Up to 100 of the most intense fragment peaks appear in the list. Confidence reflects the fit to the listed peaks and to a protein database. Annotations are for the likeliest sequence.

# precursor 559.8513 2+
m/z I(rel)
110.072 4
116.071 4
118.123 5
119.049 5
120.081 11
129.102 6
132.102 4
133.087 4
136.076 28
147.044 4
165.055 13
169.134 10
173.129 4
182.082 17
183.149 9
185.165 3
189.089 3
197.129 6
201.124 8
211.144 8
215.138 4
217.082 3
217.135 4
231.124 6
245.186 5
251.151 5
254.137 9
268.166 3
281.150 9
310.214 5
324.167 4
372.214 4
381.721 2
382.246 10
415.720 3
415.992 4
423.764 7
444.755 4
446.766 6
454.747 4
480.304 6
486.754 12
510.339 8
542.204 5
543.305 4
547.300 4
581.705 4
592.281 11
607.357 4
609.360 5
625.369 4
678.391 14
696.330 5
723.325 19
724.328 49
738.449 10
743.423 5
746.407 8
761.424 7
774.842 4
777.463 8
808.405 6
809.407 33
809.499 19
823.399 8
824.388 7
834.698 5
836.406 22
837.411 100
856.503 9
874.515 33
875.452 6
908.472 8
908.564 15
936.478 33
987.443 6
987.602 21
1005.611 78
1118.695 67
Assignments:
m/z 132.102: y1
m/z 245.186: y2
m/z 382.246: y3
m/z 510.339: y4
m/z 625.369: y5
m/z 738.449: y6
m/z 809.499: y7
m/z 908.564: y8
m/z 1005.611: y9
m/z 211.144: b2
m/z 310.214: b3
m/z 609.360: b6
m/z 874.515: b8
m/z 987.602: b9
m/z 607.357: y5-H2O
m/z 856.503: b8-H2O
m/z 183.149: a2
m/z 1118.695: precursor
m/z 268.166: int PVA
m/z 110.072: imm(H)
Peptide: LPVALDKHIL
Posterior probability: 0.99
Modified residues: none
Elemental formula: C53H91N13O13
Calculated mass: 1117.6859 Da
Mass error: +1.9 ppm
Bonds covered: 9 of 9
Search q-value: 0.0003
Organism: Homo sapiens
Residues whose order the peaks leave open: none

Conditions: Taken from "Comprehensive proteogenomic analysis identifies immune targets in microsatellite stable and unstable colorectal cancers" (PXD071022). The origin of the sample is Homo sapiens. Sample conditions: material: primary tumor tissue (rectum); clinical group: rectum adenocarcinoma; extract: HLA class I peptides (W6/32 immunoprecipitation). Digestion enzyme: none used. The mass spectrometer was Orbitrap Ascend.